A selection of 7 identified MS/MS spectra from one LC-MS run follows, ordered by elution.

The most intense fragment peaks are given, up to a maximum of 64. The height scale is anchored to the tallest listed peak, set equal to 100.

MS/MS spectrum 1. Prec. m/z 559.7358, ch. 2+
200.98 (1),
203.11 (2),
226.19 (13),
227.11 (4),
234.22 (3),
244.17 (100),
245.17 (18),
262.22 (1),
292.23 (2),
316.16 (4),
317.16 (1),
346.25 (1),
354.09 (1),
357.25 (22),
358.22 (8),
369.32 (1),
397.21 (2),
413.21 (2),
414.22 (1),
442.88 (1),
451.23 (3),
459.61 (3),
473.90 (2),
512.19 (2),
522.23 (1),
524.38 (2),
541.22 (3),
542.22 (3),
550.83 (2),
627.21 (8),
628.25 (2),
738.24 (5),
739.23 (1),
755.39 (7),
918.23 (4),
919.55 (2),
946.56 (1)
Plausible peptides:
  EAYQDDYSK, 90%
Modified residues: none
Taxon: Bacillus subtilis
Peaks accounted for:
200.98 (1) (n/a),
203.11 (2) (n/a),
226.19 (13) (n/a),
227.11 (4) (n/a),
234.22 (3) (y2),
244.17 (100) (n/a),
245.17 (18) (n/a),
262.22 (1) (n/a),
292.23 (2) (n/a),
316.16 (4) (n/a),
317.16 (1) (n/a),
346.25 (1) (n/a),
354.09 (1) (n/a),
357.25 (22) (n/a),
358.22 (8) (n/a),
369.32 (1) (n/a),
397.21 (2) (y3),
413.21 (2) (n/a),
414.22 (1) (n/a),
442.88 (1) (n/a),
451.23 (3) (n/a),
459.61 (3) (y7++),
473.90 (2) (n/a),
512.19 (2) (y4),
522.23 (1) (n/a),
524.38 (2) (n/a),
541.22 (3) (n/a),
542.22 (3) (n/a),
550.83 (2) (n/a),
627.21 (8) (y5),
628.25 (2) (y5 isotope),
738.24 (5) (y6-NH3),
739.23 (1) (y6-NH3 isotope),
755.39 (7) (y6),
918.23 (4) (y7),
919.55 (2) (n/a),
946.56 (1) (n/a)

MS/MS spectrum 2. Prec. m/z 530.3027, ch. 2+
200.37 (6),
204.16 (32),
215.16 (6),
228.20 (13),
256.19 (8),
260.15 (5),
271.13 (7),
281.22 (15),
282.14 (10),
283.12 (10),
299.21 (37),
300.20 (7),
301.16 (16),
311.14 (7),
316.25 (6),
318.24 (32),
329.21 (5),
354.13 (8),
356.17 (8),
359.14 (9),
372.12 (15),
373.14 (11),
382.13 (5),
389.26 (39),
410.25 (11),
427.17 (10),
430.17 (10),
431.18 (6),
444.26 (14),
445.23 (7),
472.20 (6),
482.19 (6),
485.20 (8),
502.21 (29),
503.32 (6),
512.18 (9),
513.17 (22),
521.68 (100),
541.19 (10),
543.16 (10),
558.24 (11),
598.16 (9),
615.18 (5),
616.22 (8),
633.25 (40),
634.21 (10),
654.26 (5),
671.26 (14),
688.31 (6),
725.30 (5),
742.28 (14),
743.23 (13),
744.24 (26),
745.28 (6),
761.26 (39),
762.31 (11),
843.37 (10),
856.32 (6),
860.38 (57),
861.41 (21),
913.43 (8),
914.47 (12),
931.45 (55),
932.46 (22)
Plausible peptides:
  KAVQMLANGK, 99%
Modified residues: none
Taxon: Bacillus subtilis
Peaks accounted for:
200.37 (6) (n/a),
204.16 (32) (y2),
215.16 (6) (n/a),
228.20 (13) (n/a),
256.19 (8) (n/a),
260.15 (5) (n/a),
271.13 (7) (a3),
281.22 (15) (b3-H2O),
282.14 (10) (n/a),
283.12 (10) (n/a),
299.21 (37) (b3),
300.20 (7) (n/a),
301.16 (16) (y3-NH3),
311.14 (7) (n/a),
316.25 (6) (n/a),
318.24 (32) (y3),
329.21 (5) (n/a),
354.13 (8) (n/a),
356.17 (8) (n/a),
359.14 (9) (n/a),
372.12 (15) (n/a),
373.14 (11) (n/a),
382.13 (5) (n/a),
389.26 (39) (y4),
410.25 (11) (b4-NH3),
427.17 (10) (b4),
430.17 (10) (n/a),
431.18 (6) (n/a),
444.26 (14) (n/a),
445.23 (7) (n/a),
472.20 (6) (n/a),
482.19 (6) (n/a),
485.20 (8) (y5-NH3),
502.21 (29) (y5),
503.32 (6) (y5 isotope),
512.18 (9) (n/a),
513.17 (22) (n/a),
521.68 (100) (precursor-H2O++),
541.19 (10) (b5-NH3),
543.16 (10) (n/a),
558.24 (11) (b5),
598.16 (9) (n/a),
615.18 (5) (y6-H2O),
616.22 (8) (y6-NH3),
633.25 (40) (y6),
634.21 (10) (y6 isotope),
654.26 (5) (b6-NH3),
671.26 (14) (b6),
688.31 (6) (n/a),
725.30 (5) (b7-NH3),
742.28 (14) (b7),
743.23 (13) (n/a),
744.24 (26) (y7-NH3),
745.28 (6) (y7-NH3 isotope),
761.26 (39) (y7),
762.31 (11) (y7 isotope),
843.37 (10) (y8-NH3),
856.32 (6) (b8),
860.38 (57) (y8),
861.41 (21) (y8 isotope),
913.43 (8) (b9),
914.47 (12) (y9-NH3),
931.45 (55) (y9),
932.46 (22) (y9 isotope)

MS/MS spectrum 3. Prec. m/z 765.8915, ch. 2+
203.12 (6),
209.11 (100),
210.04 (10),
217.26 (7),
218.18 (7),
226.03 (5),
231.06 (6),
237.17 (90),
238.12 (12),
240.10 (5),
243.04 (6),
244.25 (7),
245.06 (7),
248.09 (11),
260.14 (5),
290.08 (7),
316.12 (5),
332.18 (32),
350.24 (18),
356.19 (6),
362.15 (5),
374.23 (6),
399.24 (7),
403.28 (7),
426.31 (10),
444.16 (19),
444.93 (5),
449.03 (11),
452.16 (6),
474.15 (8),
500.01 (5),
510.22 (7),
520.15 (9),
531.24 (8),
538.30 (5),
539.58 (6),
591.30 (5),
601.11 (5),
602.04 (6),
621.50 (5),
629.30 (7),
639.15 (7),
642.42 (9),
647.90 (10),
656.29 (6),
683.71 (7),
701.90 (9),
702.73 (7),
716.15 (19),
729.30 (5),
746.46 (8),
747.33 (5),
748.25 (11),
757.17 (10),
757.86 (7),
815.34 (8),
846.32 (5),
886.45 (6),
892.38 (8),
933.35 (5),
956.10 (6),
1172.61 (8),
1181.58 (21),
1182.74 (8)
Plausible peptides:
  HVLC(+57.02)EKPFASNTK, 99%
Modified residues: carbamidomethylation on C4
Taxon: Bacillus subtilis
Peaks accounted for:
203.12 (6) (n/a),
209.11 (100) (a2),
210.04 (10) (n/a),
217.26 (7) (n/a),
218.18 (7) (n/a),
226.03 (5) (n/a),
231.06 (6) (y2-NH3),
237.17 (90) (b2),
238.12 (12) (n/a),
240.10 (5) (n/a),
243.04 (6) (n/a),
244.25 (7) (n/a),
245.06 (7) (n/a),
248.09 (11) (y2),
260.14 (5) (n/a),
290.08 (7) (n/a),
316.12 (5) (n/a),
332.18 (32) (b3-H2O),
350.24 (18) (b3),
356.19 (6) (n/a),
362.15 (5) (y3),
374.23 (6) (n/a),
399.24 (7) (n/a),
403.28 (7) (n/a),
426.31 (10) (n/a),
444.16 (19) (n/a),
444.93 (5) (n/a),
449.03 (11) (y4),
452.16 (6) (n/a),
474.15 (8) (n/a),
500.01 (5) (n/a),
510.22 (7) (b4),
520.15 (9) (y5),
531.24 (8) (n/a),
538.30 (5) (n/a),
539.58 (6) (n/a),
591.30 (5) (y10++),
601.11 (5) (n/a),
602.04 (6) (n/a),
621.50 (5) (n/a),
629.30 (7) (n/a),
639.15 (7) (b5),
642.42 (9) (b11++),
647.90 (10) (y11++),
656.29 (6) (n/a),
683.71 (7) (n/a),
701.90 (9) (n/a),
702.73 (7) (n/a),
716.15 (19) (n/a),
729.30 (5) (n/a),
746.46 (8) (y7-H2O),
747.33 (5) (n/a),
748.25 (11) (n/a),
757.17 (10) (n/a),
757.86 (7) (n/a),
815.34 (8) (n/a),
846.32 (5) (b7-H2O),
886.45 (6) (n/a),
892.38 (8) (y8),
933.35 (5) (n/a),
956.10 (6) (n/a),
1172.61 (8) (n/a),
1181.58 (21) (y10),
1182.74 (8) (y10 isotope)

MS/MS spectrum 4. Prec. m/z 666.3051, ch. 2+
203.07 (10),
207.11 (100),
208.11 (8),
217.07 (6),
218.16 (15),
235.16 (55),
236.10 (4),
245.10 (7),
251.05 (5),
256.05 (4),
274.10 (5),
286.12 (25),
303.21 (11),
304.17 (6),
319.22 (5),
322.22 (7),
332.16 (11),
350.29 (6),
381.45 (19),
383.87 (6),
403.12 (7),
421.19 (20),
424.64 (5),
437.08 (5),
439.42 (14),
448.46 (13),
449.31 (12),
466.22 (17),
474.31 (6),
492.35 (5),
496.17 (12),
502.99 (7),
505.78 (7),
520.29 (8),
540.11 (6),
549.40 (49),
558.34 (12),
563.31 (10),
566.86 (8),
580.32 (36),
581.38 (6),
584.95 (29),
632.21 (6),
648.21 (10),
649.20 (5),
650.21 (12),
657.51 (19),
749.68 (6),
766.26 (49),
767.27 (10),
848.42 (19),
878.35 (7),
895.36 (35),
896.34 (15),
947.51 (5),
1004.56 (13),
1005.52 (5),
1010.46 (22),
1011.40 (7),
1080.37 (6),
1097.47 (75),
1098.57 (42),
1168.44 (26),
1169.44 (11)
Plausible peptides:
  YASDEWNYKR, 99%
Modified residues: none
Taxon: Bacillus subtilis
Peaks accounted for:
203.07 (10) (n/a),
207.11 (100) (a2),
208.11 (8) (n/a),
217.07 (6) (b2-H2O),
218.16 (15) (n/a),
235.16 (55) (b2),
236.10 (4) (n/a),
245.10 (7) (n/a),
251.05 (5) (n/a),
256.05 (4) (n/a),
274.10 (5) (n/a),
286.12 (25) (y2-NH3),
303.21 (11) (y2),
304.17 (6) (n/a),
319.22 (5) (n/a),
322.22 (7) (b3),
332.16 (11) (n/a),
350.29 (6) (n/a),
381.45 (19) (n/a),
383.87 (6) (y5++),
403.12 (7) (n/a),
421.19 (20) (n/a),
424.64 (5) (n/a),
437.08 (5) (b4),
439.42 (14) (y6-H2O++),
448.46 (13) (y6++),
449.31 (12) (n/a),
466.22 (17) (y3),
474.31 (6) (n/a),
492.35 (5) (n/a),
496.17 (12) (n/a),
502.99 (7) (n/a),
505.78 (7) (y7++),
520.29 (8) (n/a),
540.11 (6) (n/a),
549.40 (49) (y8++),
558.34 (12) (n/a),
563.31 (10) (y4-NH3),
566.86 (8) (n/a),
580.32 (36) (y4),
581.38 (6) (y4 isotope),
584.95 (29) (y9++),
632.21 (6) (n/a),
648.21 (10) (n/a),
649.20 (5) (n/a),
650.21 (12) (n/a),
657.51 (19) (precursor-H2O++),
749.68 (6) (n/a),
766.26 (49) (y5),
767.27 (10) (y5 isotope),
848.42 (19) (n/a),
878.35 (7) (y6-NH3),
895.36 (35) (y6),
896.34 (15) (y6 isotope),
947.51 (5) (n/a),
1004.56 (13) (n/a),
1005.52 (5) (n/a),
1010.46 (22) (y7),
1011.40 (7) (n/a),
1080.37 (6) (y8-NH3),
1097.47 (75) (y8),
1098.57 (42) (y8 isotope),
1168.44 (26) (y9),
1169.44 (11) (y9 isotope)

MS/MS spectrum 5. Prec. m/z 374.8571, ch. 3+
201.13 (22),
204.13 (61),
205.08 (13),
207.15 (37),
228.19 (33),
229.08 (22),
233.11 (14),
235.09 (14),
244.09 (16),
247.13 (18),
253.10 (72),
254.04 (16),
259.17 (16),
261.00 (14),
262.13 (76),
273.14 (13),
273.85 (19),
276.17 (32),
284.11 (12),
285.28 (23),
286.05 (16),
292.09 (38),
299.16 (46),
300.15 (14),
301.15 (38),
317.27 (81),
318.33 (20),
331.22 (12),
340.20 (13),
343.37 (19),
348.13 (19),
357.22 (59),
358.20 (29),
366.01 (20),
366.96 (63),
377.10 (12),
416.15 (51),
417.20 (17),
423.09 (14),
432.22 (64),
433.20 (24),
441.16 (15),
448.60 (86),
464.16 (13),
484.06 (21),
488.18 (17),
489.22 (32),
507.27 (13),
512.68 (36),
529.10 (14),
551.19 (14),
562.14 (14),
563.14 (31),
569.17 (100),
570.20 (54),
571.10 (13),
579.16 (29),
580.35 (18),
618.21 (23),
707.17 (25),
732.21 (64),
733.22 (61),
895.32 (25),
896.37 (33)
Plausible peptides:
  VGAYYHDLGK, 99%
Modified residues: none
Taxon: Bacillus subtilis
Peaks accounted for:
201.13 (22) (n/a),
204.13 (61) (y2),
205.08 (13) (n/a),
207.15 (37) (n/a),
228.19 (33) (b3),
229.08 (22) (n/a),
233.11 (14) (n/a),
235.09 (14) (n/a),
244.09 (16) (n/a),
247.13 (18) (n/a),
253.10 (72) (n/a),
254.04 (16) (n/a),
259.17 (16) (n/a),
261.00 (14) (n/a),
262.13 (76) (n/a),
273.14 (13) (n/a),
273.85 (19) (n/a),
276.17 (32) (n/a),
284.11 (12) (n/a),
285.28 (23) (y5++),
286.05 (16) (n/a),
292.09 (38) (n/a),
299.16 (46) (y3-H2O or y7+++),
300.15 (14) (n/a),
301.15 (38) (n/a),
317.27 (81) (y3),
318.33 (20) (n/a),
331.22 (12) (n/a),
340.20 (13) (n/a),
343.37 (19) (n/a),
348.13 (19) (n/a),
357.22 (59) (n/a),
358.20 (29) (n/a),
366.01 (20) (n/a),
366.96 (63) (y6++),
377.10 (12) (n/a),
416.15 (51) (n/a),
417.20 (17) (n/a),
423.09 (14) (n/a),
432.22 (64) (y4),
433.20 (24) (y4 isotope),
441.16 (15) (n/a),
448.60 (86) (y7++),
464.16 (13) (n/a),
484.06 (21) (y8++),
488.18 (17) (n/a),
489.22 (32) (b9++),
507.27 (13) (n/a),
512.68 (36) (y9++),
529.10 (14) (n/a),
551.19 (14) (n/a),
562.14 (14) (n/a),
563.14 (31) (n/a),
569.17 (100) (y5),
570.20 (54) (n/a),
571.10 (13) (n/a),
579.16 (29) (n/a),
580.35 (18) (n/a),
618.21 (23) (n/a),
707.17 (25) (n/a),
732.21 (64) (y6),
733.22 (61) (n/a),
895.32 (25) (y7),
896.37 (33) (n/a)

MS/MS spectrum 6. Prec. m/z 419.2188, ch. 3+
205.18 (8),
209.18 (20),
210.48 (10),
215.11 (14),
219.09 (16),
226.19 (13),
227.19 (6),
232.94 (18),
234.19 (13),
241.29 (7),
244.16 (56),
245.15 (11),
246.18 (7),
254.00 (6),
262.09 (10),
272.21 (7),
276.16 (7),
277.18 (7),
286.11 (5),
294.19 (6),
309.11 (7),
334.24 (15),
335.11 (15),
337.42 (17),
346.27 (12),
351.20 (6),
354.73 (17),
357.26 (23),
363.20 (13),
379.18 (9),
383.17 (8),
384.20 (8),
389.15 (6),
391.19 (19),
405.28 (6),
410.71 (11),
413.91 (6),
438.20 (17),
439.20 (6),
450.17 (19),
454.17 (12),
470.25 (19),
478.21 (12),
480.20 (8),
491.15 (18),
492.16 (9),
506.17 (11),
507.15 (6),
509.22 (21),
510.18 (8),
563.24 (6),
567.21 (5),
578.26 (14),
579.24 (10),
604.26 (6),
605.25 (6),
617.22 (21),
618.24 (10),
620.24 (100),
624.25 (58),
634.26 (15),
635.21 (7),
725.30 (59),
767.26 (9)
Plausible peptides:
  AHQTALQDFPK, 99%
Modified residues: none
Taxon: Bacillus subtilis
Peaks accounted for:
205.18 (8) (n/a),
209.18 (20) (b2),
210.48 (10) (n/a),
215.11 (14) (n/a),
219.09 (16) (n/a),
226.19 (13) (y2-H2O),
227.19 (6) (n/a),
232.94 (18) (n/a),
234.19 (13) (n/a),
241.29 (7) (n/a),
244.16 (56) (y2),
245.15 (11) (n/a),
246.18 (7) (n/a),
254.00 (6) (n/a),
262.09 (10) (n/a),
272.21 (7) (n/a),
276.16 (7) (n/a),
277.18 (7) (n/a),
286.11 (5) (n/a),
294.19 (6) (n/a),
309.11 (7) (n/a),
334.24 (15) (n/a),
335.11 (15) (n/a),
337.42 (17) (n/a),
346.27 (12) (n/a),
351.20 (6) (n/a),
354.73 (17) (n/a),
357.26 (23) (n/a),
363.20 (13) (n/a),
379.18 (9) (n/a),
383.17 (8) (n/a),
384.20 (8) (n/a),
389.15 (6) (n/a),
391.19 (19) (y3),
405.28 (6) (n/a),
410.71 (11) (n/a),
413.91 (6) (n/a),
438.20 (17) (b4),
439.20 (6) (b4 isotope),
450.17 (19) (n/a),
454.17 (12) (n/a),
470.25 (19) (n/a),
478.21 (12) (n/a),
480.20 (8) (n/a),
491.15 (18) (n/a),
492.16 (9) (n/a),
506.17 (11) (y4),
507.15 (6) (n/a),
509.22 (21) (b5),
510.18 (8) (b5 isotope),
563.24 (6) (n/a),
567.21 (5) (n/a),
578.26 (14) (n/a),
579.24 (10) (n/a),
604.26 (6) (n/a),
605.25 (6) (n/a),
617.22 (21) (n/a),
618.24 (10) (n/a),
620.24 (100) (n/a),
624.25 (58) (n/a),
634.26 (15) (y5),
635.21 (7) (y5 isotope),
725.30 (59) (n/a),
767.26 (9) (n/a)

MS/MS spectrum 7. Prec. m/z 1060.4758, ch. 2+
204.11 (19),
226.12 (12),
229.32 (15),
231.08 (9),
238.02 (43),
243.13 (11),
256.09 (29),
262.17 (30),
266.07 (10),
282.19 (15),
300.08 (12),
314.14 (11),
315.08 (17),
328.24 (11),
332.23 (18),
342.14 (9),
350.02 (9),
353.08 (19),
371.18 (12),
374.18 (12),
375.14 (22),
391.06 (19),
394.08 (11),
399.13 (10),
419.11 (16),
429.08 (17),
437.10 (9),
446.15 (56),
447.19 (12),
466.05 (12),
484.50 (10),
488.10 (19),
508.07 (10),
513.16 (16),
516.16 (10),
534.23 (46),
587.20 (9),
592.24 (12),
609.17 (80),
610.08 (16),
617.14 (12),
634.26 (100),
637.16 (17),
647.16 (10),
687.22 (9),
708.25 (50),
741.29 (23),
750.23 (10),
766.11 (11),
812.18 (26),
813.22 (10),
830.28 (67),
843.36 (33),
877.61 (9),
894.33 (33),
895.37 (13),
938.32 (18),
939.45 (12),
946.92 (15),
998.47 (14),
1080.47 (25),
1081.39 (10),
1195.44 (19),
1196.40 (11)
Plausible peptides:
  IDPSAYDYDWWVYNQGK, 99%
Modified residues: none
Taxon: Bacillus subtilis
Peaks accounted for:
204.11 (19) (y2),
226.12 (12) (n/a),
229.32 (15) (n/a),
231.08 (9) (n/a),
238.02 (43) (n/a),
243.13 (11) (n/a),
256.09 (29) (n/a),
262.17 (30) (n/a),
266.07 (10) (n/a),
282.19 (15) (n/a),
300.08 (12) (n/a),
314.14 (11) (y3-H2O),
315.08 (17) (y3-NH3),
328.24 (11) (n/a),
332.23 (18) (y3),
342.14 (9) (n/a),
350.02 (9) (n/a),
353.08 (19) (n/a),
371.18 (12) (n/a),
374.18 (12) (n/a),
375.14 (22) (n/a),
391.06 (19) (n/a),
394.08 (11) (n/a),
399.13 (10) (n/a),
419.11 (16) (n/a),
429.08 (17) (y4-NH3),
437.10 (9) (n/a),
446.15 (56) (y4),
447.19 (12) (y4 isotope),
466.05 (12) (b5-H2O),
484.50 (10) (n/a),
488.10 (19) (n/a),
508.07 (10) (n/a),
513.16 (16) (n/a),
516.16 (10) (n/a),
534.23 (46) (n/a),
587.20 (9) (n/a),
592.24 (12) (n/a),
609.17 (80) (y5),
610.08 (16) (y5 isotope),
617.14 (12) (n/a),
634.26 (100) (n/a),
637.16 (17) (n/a),
647.16 (10) (b6),
687.22 (9) (n/a),
708.25 (50) (y6),
741.29 (23) (n/a),
750.23 (10) (n/a),
766.11 (11) (n/a),
812.18 (26) (n/a),
813.22 (10) (n/a),
830.28 (67) (n/a),
843.36 (33) (n/a),
877.61 (9) (n/a),
894.33 (33) (y7),
895.37 (13) (y7 isotope),
938.32 (18) (n/a),
939.45 (12) (n/a),
946.92 (15) (n/a),
998.47 (14) (n/a),
1080.47 (25) (y8),
1081.39 (10) (y8 isotope),
1195.44 (19) (y9),
1196.40 (11) (y9 isotope)

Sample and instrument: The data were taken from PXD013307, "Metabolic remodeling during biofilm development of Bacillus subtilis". organism=Bacillus subtilis subsp. subtilis NCIB 3610 = ATCC 6051 = DSM 10. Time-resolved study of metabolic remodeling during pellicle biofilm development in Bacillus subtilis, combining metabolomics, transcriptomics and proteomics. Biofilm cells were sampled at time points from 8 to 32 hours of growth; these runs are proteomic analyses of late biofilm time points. Experimental condition: strain: NCIB 3610; material: pellicle biofilm cells; time: 32 h. Protein cleavage by trypsin. Which fragmentation method? HCD. Fragments were measured at unit resolution, so match them within 0.5 m/z.